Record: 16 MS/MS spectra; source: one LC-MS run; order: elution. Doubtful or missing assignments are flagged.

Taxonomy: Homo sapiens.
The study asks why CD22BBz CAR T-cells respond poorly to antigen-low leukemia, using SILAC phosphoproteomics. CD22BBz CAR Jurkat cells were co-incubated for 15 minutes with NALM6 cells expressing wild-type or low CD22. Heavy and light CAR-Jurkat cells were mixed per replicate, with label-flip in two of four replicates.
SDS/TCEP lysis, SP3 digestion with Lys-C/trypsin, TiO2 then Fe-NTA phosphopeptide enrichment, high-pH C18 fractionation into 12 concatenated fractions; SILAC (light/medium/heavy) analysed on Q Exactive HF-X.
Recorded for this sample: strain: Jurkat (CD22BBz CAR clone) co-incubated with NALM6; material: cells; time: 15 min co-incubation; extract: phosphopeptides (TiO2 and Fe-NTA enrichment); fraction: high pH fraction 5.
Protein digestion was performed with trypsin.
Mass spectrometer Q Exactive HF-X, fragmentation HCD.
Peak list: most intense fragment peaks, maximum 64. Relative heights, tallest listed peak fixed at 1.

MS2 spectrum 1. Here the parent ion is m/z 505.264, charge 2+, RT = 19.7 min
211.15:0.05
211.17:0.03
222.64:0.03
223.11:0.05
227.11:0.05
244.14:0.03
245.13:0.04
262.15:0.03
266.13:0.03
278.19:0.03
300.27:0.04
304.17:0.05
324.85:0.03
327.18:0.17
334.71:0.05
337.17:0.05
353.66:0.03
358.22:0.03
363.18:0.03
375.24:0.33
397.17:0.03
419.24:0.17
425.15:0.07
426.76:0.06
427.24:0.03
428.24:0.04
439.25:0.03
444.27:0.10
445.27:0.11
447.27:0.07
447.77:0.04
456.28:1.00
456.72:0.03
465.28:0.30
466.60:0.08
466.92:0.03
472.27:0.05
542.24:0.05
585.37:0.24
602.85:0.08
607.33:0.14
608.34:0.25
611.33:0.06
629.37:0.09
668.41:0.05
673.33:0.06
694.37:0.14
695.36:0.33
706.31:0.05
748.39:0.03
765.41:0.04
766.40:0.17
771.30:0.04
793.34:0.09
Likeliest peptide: SRT[+79.9663]PLISR
How sure: 90%
Modified residues: phosphorylation on T3
Calculated mass: 1008.5117 Da
Measured neutral mass: 1008.513 Da
Order taken from the database: S1-R2, P4-L5, S7-R8
What each peak is:
456.28	p-98^2+
375.24	y3
585.37	y5
327.18	b3-98
766.40	y6
425.15	b3
227.11	b2-17
334.71	y6-98^2+
668.41	y6-98
245.13	y2-17
748.39	b6
262.15	y2
244.14	b2

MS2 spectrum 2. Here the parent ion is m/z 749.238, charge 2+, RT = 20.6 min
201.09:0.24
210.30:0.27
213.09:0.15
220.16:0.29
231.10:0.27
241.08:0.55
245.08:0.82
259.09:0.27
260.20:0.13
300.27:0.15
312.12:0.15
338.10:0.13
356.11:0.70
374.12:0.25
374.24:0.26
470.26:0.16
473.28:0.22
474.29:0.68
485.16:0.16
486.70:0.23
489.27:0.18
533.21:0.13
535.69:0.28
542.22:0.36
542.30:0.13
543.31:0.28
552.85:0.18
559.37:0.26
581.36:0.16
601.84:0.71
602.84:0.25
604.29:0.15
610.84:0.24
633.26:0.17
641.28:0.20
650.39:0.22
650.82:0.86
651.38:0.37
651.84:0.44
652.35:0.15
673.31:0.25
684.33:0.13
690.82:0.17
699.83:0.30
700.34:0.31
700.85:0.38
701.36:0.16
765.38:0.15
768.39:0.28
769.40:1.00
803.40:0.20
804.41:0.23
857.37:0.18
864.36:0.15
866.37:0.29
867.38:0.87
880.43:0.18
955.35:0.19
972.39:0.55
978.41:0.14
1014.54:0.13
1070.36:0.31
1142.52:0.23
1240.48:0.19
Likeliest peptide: EAEDS[+79.9663]DS[+79.9663]DDNIK
How sure: 90%
Modified residues: phosphorylation on S5 and phosphorylation on S7
Calculated mass: 1496.4593 Da
Measured neutral mass: 1496.461 Da
Order taken from the database: E1-A2, E3-S7, I11-K12
What each peak is:
1070.36	y9-98
535.69	y9-98^2+
374.24	y3
673.31	y6-98
201.09	b2
955.35	y8-98
489.27	y4
604.29	y5
312.12	b3-18
260.20	y2

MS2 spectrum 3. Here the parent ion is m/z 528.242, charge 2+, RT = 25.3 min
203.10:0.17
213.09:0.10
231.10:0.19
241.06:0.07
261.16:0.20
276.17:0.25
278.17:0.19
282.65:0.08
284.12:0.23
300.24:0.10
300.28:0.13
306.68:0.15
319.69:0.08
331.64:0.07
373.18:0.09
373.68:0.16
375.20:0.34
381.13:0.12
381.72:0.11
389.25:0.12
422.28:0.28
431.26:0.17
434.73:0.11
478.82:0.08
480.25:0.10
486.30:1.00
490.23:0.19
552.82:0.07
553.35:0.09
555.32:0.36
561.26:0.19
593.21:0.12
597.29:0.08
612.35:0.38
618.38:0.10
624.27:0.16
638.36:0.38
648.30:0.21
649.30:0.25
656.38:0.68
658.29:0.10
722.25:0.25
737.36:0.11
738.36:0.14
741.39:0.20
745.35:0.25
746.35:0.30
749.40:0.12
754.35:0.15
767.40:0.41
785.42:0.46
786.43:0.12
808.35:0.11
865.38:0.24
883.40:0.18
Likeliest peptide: ATETS[+79.9663]PLTR
How sure: 99%
Modified residues: phosphorylation on S5
Calculated mass: 1054.4696 Da
Measured neutral mass: 1054.469 Da
Order taken from the database: A1-T2, T4-S5, T8-R9
What each peak is:
486.30	y4
656.38	y6-98
785.42	y7-98
555.32	y5-98
276.17	y2
865.38	y7-18
284.12	b3-18
278.17	y5-98^2+
883.40	y7
754.35	y6
389.25	y3

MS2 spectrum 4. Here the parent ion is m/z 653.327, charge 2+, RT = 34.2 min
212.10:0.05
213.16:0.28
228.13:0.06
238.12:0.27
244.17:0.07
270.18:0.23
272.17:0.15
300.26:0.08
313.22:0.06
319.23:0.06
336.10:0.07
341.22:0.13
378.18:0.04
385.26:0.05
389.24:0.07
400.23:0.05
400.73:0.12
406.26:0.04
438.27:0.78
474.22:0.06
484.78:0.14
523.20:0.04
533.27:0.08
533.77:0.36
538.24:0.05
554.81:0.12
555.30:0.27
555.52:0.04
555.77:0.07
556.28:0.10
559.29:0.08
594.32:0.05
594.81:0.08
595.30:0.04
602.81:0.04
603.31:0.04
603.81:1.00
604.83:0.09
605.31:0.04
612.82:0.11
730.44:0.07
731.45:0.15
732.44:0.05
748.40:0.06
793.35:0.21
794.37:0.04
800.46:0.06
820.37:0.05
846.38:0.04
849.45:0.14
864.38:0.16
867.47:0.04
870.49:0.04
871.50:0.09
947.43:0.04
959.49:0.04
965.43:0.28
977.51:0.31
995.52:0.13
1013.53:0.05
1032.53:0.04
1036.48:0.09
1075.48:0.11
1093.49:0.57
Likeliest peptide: LVGATATSS[+79.9663]PPPK
How sure: 65%
Could also be: LVGATATS[+79.9663]SPPPK, probability 25%
Localization is not certain.
Measured neutral mass: 1304.639 Da
What each peak is (first sequence):
438.27	y4
1093.49	y11
213.16	b2
965.43	b10
270.18	b3
793.35	y7
864.38	y8
341.22	b4
995.52	y11-98
1075.48	y11-18
1036.48	y10
244.17	y2
313.22	a4
474.22	y9-18^2+
228.13	int. VGA
538.24	y11-18^2+
594.32	y6-98
867.47	b10-98
846.38	y8-18
947.43	b10-18

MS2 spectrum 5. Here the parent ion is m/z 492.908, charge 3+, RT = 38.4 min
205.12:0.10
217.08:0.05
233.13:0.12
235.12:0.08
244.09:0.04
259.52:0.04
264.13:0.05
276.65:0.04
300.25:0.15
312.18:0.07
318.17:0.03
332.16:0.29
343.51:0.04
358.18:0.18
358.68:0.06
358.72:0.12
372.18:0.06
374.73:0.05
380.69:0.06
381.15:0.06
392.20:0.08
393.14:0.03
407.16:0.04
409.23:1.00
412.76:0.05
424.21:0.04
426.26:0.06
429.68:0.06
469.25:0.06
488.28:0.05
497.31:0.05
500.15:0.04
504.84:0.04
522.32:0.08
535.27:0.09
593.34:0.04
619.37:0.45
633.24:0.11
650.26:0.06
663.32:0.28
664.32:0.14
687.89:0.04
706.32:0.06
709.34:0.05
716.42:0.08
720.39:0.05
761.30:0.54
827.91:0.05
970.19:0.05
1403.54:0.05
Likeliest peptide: [-17.0265]-QT[+79.9663]PSRQPPLPHR
How sure: 80%
Could also be: [-17.0265]-QTPS[+79.9663]RQPPLPHR, probability 15%
Localization is not certain.
Measured neutral mass: 1475.702 Da
What each peak is (first sequence):
409.23	y3
761.30	b6
619.37	y5
332.16	b6-98^2+
663.32	b6-98
358.72	y6^2+
633.24	b5
205.12	y3^2+
535.27	b5-98
716.42	y6
235.12	int. PH
522.32	y4
392.20	y3-17
312.18	y2
380.69	b7-98^2+
381.15	b6^2+
429.68	b7^2+
469.25	int. PSRQ

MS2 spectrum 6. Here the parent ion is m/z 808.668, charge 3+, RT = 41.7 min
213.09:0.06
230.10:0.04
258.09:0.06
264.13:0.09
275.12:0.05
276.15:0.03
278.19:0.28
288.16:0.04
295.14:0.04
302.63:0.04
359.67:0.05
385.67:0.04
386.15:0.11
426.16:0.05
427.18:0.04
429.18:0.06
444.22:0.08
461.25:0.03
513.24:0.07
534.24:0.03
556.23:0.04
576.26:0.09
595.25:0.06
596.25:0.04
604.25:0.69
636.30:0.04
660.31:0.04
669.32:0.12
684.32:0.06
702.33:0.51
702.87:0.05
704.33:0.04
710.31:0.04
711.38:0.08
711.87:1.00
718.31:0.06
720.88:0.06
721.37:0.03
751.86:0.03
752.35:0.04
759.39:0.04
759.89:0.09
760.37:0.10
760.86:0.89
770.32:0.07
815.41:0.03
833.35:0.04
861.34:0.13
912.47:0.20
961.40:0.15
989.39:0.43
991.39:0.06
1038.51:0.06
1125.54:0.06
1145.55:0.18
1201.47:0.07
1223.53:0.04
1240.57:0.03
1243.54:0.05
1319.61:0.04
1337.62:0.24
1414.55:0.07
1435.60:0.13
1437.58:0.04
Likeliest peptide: RSEAC[+57.0215]PC[+57.0215]QPDSGS[+79.9663]PLPAEEEK
How sure: 90%
Could also be: RSEAC[+57.0215]PC[+57.0215]QPDS[+79.9663]GSPLPAEEEK, probability 5%
Localization is not certain.
Modified residues: carbamidomethylation on C5, carbamidomethylation on C7 and phosphorylation on S13
Calculated mass: 2422.9771 Da
Measured neutral mass: 2422.982 Da
Order taken from the database: R1-A4, P6-C7, P9-D10, S11-S13, P16-A17, E20-K21
What each peak is (first sequence):
604.25	b5
702.33	y6
989.39	b8
1337.62	y13-98
912.47	y8
961.40	a8
861.34	b7
1435.60	y13
669.32	y13-98^2+
386.15	int. PC[+57.0215]Q
576.26	a5
444.22	b4
1201.47	b10
1414.55	b13-98
718.31	y13^2+
1125.54	y11-98
213.09	int. PD
258.09	int. C[+57.0215]P
1038.51	y10-98
684.32	y6-18
427.18	int. PAEE
230.10	int. C[+57.0215]P-28
1223.53	y11
302.63	b5^2+
556.23	int. PAEEE
534.24	y4
1240.57	y12-98
815.41	y7
276.15	y2

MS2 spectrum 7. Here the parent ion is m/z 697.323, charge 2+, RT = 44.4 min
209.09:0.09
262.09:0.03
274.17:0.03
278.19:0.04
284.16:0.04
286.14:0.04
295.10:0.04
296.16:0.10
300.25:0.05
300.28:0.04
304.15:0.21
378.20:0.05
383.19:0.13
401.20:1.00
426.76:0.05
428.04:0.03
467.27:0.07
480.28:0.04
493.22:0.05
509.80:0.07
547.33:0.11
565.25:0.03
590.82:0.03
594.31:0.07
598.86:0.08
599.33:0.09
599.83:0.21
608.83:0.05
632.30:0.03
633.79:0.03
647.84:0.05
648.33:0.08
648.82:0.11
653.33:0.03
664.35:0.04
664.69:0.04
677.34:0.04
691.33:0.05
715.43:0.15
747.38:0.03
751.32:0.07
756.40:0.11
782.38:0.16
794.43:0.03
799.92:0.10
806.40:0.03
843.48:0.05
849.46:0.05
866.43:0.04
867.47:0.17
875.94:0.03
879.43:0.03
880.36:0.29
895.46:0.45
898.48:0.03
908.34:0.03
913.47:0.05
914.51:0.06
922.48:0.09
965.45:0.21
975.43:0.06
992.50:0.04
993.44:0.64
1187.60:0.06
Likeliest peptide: LRQS[+79.9663]GEELPPTS
How sure: 90%
Modified residues: phosphorylation on S4
Calculated mass: 1392.6286 Da
Measured neutral mass: 1392.631 Da
Order taken from the database: L1-S4, G5-E6, P10-S12
What each peak is:
401.20	y4
993.44	b8
895.46	b8-98
880.36	b7
965.45	a8
304.15	y3
782.38	b7-98
383.19	y4-18
648.82	p-98^2+ iso1
296.16	int. PPT
648.33	p-98^2+
751.32	b6
467.27	b4-98
975.43	b8-18
286.14	y3-18
992.50	b9-98
653.33	b6-98
565.25	b4

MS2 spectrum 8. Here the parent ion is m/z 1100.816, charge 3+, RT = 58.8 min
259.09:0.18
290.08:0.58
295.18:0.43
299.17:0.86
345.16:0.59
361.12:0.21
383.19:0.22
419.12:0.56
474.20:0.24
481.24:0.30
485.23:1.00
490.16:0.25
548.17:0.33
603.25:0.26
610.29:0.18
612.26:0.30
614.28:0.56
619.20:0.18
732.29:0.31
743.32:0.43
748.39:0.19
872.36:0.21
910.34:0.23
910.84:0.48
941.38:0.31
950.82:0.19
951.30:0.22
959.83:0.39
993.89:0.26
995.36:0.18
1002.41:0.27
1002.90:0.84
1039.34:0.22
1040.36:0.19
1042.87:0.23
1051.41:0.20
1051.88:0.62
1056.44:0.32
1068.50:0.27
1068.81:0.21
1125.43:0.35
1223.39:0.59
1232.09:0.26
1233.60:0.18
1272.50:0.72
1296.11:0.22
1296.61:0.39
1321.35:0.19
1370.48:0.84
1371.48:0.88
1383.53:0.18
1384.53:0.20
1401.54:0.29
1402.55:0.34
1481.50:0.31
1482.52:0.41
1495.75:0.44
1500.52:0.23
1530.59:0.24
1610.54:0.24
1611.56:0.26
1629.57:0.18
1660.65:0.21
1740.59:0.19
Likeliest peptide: AEGAS[+79.9663]DVENNEGVTNHTPVNENVELEHSTK
How sure: 55%
Measured neutral mass: 3299.426 Da
What each peak is:
1495.75	y13
1296.61	y23^2+ iso1
612.26	b7-98
1296.11	y23^2+
748.39	y13^2+

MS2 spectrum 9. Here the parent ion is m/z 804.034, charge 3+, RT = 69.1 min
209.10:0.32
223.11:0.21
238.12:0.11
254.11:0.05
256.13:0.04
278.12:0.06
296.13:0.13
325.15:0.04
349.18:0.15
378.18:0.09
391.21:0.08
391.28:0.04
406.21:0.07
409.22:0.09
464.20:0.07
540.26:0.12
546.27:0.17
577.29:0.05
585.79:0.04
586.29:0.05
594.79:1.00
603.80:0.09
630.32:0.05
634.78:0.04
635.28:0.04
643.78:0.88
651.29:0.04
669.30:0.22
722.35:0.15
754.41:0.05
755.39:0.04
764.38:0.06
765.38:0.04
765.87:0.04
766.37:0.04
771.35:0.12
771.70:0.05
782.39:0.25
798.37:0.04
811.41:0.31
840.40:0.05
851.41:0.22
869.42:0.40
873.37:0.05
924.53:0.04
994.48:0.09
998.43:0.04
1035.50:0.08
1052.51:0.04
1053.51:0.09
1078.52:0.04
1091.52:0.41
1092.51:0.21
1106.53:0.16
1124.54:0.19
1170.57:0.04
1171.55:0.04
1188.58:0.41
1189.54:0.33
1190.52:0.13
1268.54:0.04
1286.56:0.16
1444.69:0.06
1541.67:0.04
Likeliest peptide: AHSLMELSPSAPPGGS[+79.9663]PHLDSSR
How sure: 99%
Modified residues: phosphorylation on S16
Calculated mass: 2409.0784 Da
Measured neutral mass: 2409.080 Da
Order taken from the database: A1-H2, P9-S10, P12-S16, P17-H18, S21-R23
What each peak is:
594.79	y12-98^2+
643.78	y12^2+
1188.58	y12-98
1091.52	y11-98
869.42	b8
209.10	b2
811.41	y7
782.39	b7
669.30	b6
851.41	b8-18
1092.51	y21-18^2+
1124.54	b11
546.27	y11-98^2+
1286.56	y12
1106.53	b11-18
349.18	y3
722.35	y15-98^2+
296.13	b3
771.35	y15^2+
540.26	b5
238.12	int. PSA-18
994.48	y10-98
1053.51	b10
409.22	b4
391.21	b4-18
1035.50	b10-18
406.21	y7^2+
464.20	y4
278.12	b3-18
764.38	b7-18
577.29	y5
630.32	y13-98^2+
635.28	y12-17^2+
766.37	y16-98^2+ iso1
1541.67	y15
256.13	int. PSA
798.37	p-17^3+
1052.51	y21-98^2+
1268.54	y12-18
651.29	b6-18
765.87	y16-98^2+
634.78	y12-18^2+

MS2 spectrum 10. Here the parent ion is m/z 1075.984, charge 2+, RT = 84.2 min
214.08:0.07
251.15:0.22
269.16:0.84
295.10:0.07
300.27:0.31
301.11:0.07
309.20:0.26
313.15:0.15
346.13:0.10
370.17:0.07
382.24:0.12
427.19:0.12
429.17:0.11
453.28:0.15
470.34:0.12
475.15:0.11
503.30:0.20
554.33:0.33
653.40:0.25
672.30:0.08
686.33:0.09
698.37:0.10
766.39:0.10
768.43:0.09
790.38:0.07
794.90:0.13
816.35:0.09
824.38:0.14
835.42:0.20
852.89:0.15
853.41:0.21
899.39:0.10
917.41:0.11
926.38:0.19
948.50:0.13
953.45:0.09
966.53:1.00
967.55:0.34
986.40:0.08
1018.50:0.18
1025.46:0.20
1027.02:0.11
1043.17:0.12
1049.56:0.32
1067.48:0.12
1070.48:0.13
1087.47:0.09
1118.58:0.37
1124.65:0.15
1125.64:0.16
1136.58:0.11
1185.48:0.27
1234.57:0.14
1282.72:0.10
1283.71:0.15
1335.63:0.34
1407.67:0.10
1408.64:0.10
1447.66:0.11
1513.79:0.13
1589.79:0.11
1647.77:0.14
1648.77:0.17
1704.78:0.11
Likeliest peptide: GSSSQGPSQTST[+79.9663]PTDVTAIHL
How sure: 90%
Could also be: GSSSQGPSQTS[+79.9663]TPTDVTAIHL, probability 10%
Localization is not certain.
Modified residues: phosphorylation on T12
Calculated mass: 2149.9529 Da
Measured neutral mass: 2149.953 Da
Order taken from the database: G1-Q5, P7-Q9, S11-T12, P13-T14, H20-L21
What each peak is (first sequence):
966.53	y9
269.16	y2
1335.63	y12
554.33	y5
1049.56	y10-98
653.40	y6
251.15	y2-18
1648.77	y15 iso1
453.28	y4
313.15	int. PSQ
852.89	y16^2+
1234.57	y11
1647.77	y15
824.38	y15^2+
948.50	y9-18
1067.48	p-17^2+
382.24	y3
1704.78	y16
917.41	b10
1136.58	y11-98
429.17	b5-18
899.39	b10-18
816.35	b9
1087.47	b12-98
768.43	y7
986.40	b11-18
214.08	b3-18
370.17	int. SQGP
301.11	b4-18

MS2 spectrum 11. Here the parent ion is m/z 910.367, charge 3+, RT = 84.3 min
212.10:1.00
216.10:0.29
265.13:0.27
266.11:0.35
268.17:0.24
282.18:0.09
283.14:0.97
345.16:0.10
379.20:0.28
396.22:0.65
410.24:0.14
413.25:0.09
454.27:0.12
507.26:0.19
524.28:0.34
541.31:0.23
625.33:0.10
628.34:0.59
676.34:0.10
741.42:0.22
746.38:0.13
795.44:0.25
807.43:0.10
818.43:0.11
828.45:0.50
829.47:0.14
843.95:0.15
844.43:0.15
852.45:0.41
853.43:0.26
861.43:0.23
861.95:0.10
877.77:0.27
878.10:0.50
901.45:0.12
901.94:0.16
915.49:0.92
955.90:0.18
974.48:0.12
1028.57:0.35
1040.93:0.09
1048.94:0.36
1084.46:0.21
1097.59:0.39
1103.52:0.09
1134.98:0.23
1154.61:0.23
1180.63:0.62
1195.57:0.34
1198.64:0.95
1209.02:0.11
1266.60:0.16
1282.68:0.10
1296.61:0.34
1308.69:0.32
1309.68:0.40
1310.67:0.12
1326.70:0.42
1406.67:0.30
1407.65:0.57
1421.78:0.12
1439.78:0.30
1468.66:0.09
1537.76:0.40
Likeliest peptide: NTFTAWS[+79.9663]DEESDYEIDDRDVNK
How sure: 70%
Could also be: NTFTAWSDEES[+79.9663]DYEIDDRDVNK, probability 15%
Localization is not certain.
Measured neutral mass: 2728.079 Da
What each peak is (first sequence):
1048.94	y17-98^2+
216.10	b2
1134.98	y19-98^2+
1084.46	y18-98^2+
955.90	y16-98^2+
1266.60	y10
746.38	y6
974.48	y8
345.16	b3-18
1468.66	y12
1103.52	y9

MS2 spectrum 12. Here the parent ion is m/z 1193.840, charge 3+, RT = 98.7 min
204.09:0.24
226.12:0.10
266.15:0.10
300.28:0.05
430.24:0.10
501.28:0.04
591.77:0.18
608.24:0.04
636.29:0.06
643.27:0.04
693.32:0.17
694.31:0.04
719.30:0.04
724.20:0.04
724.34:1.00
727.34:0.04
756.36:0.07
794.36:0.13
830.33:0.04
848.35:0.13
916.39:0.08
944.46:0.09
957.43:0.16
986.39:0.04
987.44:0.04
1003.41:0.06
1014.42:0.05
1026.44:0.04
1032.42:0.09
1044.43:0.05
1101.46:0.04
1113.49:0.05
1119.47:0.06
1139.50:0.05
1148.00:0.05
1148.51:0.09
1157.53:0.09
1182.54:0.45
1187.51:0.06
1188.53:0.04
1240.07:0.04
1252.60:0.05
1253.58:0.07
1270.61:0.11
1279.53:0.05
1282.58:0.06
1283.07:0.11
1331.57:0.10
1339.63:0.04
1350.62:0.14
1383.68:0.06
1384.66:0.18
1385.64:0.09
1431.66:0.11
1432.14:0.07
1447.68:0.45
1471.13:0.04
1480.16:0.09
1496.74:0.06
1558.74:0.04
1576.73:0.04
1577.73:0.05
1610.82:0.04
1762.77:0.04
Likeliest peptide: QASTGSELC[+57.0215]S[+79.9663]PSPGSGSFGEEPPAPQYTGPFC[+57.0215]GR
How sure: 20%
Could also be: QASTGS[+79.9663]ELC[+57.0215]SPSPGSGSFGEEPPAPQYTGPFC[+57.0215]GR, probability 20%; QAS[+79.9663]TGSELC[+57.0215]SPSPGSGSFGEEPPAPQYTGPFC[+57.0215]GR, probability 20%; QASTGSELC[+57.0215]SPS[+79.9663]PGSGSFGEEPPAPQYTGPFC[+57.0215]GR, probability 15%
Localization is not certain.
Measured neutral mass: 3578.498 Da
What each peak is (first sequence):
724.34	y13^2+
1182.54	y10
1447.68	y13
591.77	y10^2+
693.32	y6
957.43	y8
1350.62	y12
794.36	y7
266.15	int. PPA
226.12	int. PQ
1148.51	y22^2+ iso1
916.39	b9-18
1253.58	y11
756.36	b8-18
636.29	y5
1187.51	b12-98
1003.41	b10-98
1148.00	y22^2+
1139.50	y22-17^2+
1577.73	y14 iso1
1240.07	y24^2+
1762.77	y16
1576.73	y14
643.27	b7-18
1558.74	y14-18

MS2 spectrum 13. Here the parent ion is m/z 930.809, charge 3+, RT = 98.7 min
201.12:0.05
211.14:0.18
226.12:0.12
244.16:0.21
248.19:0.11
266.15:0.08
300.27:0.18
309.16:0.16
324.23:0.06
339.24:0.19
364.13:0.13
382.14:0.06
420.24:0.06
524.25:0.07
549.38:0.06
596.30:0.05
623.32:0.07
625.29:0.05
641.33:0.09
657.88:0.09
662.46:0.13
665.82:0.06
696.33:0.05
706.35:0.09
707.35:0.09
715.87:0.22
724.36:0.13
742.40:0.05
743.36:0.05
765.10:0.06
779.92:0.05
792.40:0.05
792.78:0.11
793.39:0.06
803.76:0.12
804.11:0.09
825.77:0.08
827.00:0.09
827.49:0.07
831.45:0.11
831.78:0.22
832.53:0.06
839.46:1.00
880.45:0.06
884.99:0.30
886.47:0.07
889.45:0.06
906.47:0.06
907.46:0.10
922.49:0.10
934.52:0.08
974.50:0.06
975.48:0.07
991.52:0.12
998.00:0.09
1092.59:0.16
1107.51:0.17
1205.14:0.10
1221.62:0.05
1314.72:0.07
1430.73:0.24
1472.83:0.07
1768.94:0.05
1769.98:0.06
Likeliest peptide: IST[+79.9663]PQTNTVPIKPLIST[+79.9663]PPVSSQPK
How sure: 70%
Could also be: IST[+79.9663]PQTNTVPIKPLIS[+79.9663]TPPVSSQPK, probability 25%; IS[+79.9663]TPQTNTVPIKPLIST[+79.9663]PPVSSQPK, probability 5%
Localization is not certain.
Measured neutral mass: 2789.405 Da
What each peak is (first sequence):
839.46	y8
884.99	y16^2+
1430.73	y13
715.87	y13^2+
244.16	y2
339.24	int. PIK
211.14	int. PI
1107.51	y10
1092.59	y20^2+
662.46	int. PIKPLI
364.13	b3-18
724.36	b7-98
803.76	y22^3+
226.12	int. PQ
922.49	y9-98
1205.14	y22^2+
641.33	int. PQTNTV
707.35	y13-17^2+
934.52	y17^2+
1472.83	b14-98
549.38	int. PIKPL
324.23	int. PLI
420.24	y8^2+
382.14	b3
779.92	y14^2+
596.30	int. PPVSSQ
201.12	b2
742.40	y7

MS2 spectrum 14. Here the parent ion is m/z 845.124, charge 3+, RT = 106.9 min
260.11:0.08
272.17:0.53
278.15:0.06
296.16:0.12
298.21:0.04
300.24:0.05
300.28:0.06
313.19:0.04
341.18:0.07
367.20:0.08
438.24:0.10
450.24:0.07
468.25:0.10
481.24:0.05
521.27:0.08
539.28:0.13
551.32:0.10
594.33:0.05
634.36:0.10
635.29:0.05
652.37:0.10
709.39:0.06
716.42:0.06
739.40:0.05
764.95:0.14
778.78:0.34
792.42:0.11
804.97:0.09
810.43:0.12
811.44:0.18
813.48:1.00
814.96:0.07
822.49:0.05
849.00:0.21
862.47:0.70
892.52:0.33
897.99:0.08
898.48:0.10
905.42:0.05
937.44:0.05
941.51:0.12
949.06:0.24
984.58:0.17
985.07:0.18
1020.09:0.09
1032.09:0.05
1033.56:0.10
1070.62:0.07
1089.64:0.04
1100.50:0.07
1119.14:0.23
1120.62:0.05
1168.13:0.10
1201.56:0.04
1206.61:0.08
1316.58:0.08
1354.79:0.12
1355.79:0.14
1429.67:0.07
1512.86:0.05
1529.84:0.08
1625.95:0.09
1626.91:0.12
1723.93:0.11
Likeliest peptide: TPPTAALSAPPPLISTLGGRPVS[+79.9663]PR
How sure: 98%
Modified residues: phosphorylation on S23
Calculated mass: 2532.3465 Da
Measured neutral mass: 2532.350 Da
Order taken from the database: T4-A5, P10-I14, S15-R20, P21-S23, P24-R25
What each peak is:
813.48	y16-98^2+
862.47	y16^2+
272.17	y2
892.52	y18-98^2+
949.06	y19-98^2+
1119.14	y23-98^2+
849.00	y17-98^2+
811.44	y24^3+
984.58	y20-98^2+
764.95	y15-98^2+
539.28	b6
296.16	b3
941.51	y18^2+
810.43	b9
1723.93	y16
792.42	b9-18
634.36	b7-18
1168.13	y23^2+
468.25	b5
551.32	int. PPTAAL
898.48	y17^2+ iso1
652.37	b7
1033.56	y20^2+
438.24	int. PPTAA
1625.95	y16-98
1020.09	y21-98^2+
367.20	int. PPTA
521.27	b6-18
1206.61	y11
897.99	y17^2+
341.18	int. PTAA
450.24	b5-18
1070.62	y22-98^2+
716.42	y14-98^2+
278.15	b3-18
635.29	y5
739.40	b8

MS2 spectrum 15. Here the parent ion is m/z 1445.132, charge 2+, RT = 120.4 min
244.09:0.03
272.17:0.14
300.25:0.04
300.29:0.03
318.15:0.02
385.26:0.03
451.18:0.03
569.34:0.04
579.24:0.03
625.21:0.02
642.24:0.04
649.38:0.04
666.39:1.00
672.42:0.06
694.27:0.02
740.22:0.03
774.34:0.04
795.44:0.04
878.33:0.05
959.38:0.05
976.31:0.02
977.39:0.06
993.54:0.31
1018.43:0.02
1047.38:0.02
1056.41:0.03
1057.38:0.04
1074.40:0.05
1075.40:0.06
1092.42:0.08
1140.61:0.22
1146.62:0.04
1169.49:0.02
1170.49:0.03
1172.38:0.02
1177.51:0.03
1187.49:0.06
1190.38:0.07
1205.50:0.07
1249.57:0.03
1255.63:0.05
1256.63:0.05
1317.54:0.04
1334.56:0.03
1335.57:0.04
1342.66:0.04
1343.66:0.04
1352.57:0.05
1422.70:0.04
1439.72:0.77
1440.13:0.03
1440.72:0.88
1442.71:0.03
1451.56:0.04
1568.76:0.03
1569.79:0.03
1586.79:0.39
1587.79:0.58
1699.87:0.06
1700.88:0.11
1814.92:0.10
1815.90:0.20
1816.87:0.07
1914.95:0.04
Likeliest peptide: TSFDQDS[+79.9663]DVDIFPSDFPTEPPSLPR
How sure: 99%
Modified residues: phosphorylation on S7
Calculated mass: 2888.2430 Da
Measured neutral mass: 2888.249 Da
Order taken from the database: T1-D4, S7-V9, P17-T18, P21-S22, P24-R25
What each peak is:
666.39	y6
1440.72	y13 iso1
1439.72	y13
1587.79	y14 iso1
1586.79	y14
993.54	y9
1140.61	y10
272.17	y2
1700.88	y15 iso1
1814.92	y16
1092.42	b10-98
1190.38	b10
1205.50	b11-98
977.39	b9-98
1699.87	y15
1256.63	y11 iso1
878.33	b8-98
1352.57	b12-98
1255.63	y11
1422.70	y13-17
1343.66	y12 iso1
569.34	y5
795.44	y7
649.38	y6-17
1342.66	y12
244.09	int. DQ
385.26	y3
451.18	b4
1568.76	y14-18
579.24	b5
694.27	b6
1172.38	b10-18
318.15	b3-18

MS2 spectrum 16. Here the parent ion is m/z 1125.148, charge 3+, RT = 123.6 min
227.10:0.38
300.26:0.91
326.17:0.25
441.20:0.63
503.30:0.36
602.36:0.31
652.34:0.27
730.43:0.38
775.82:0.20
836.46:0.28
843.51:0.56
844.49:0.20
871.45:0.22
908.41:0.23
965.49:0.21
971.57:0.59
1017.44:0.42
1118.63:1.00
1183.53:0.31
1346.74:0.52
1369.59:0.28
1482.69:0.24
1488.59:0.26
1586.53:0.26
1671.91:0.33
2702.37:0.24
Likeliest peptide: TS[+79.9663]DDGGDS[+79.9663]PEHDTDIPEVDLFQLQVNTLR
How sure: 40%
Could also be: T[+79.9663]SDDGGDS[+79.9663]PEHDTDIPEVDLFQLQVNTLR, probability 20%; TSDDGGDS[+79.9663]PEHDT[+79.9663]DIPEVDLFQLQVNTLR, probability 15%
Localization is not certain.
Measured neutral mass: 3372.422 Da
What each peak is (first sequence):
1118.63	y9
441.20	int. PEVD
971.57	y8
843.51	y7
1346.74	y11
227.10	int. PE
730.43	y6
503.30	y4
1671.91	y14
602.36	y5
836.46	y14^2+
326.17	int. DIP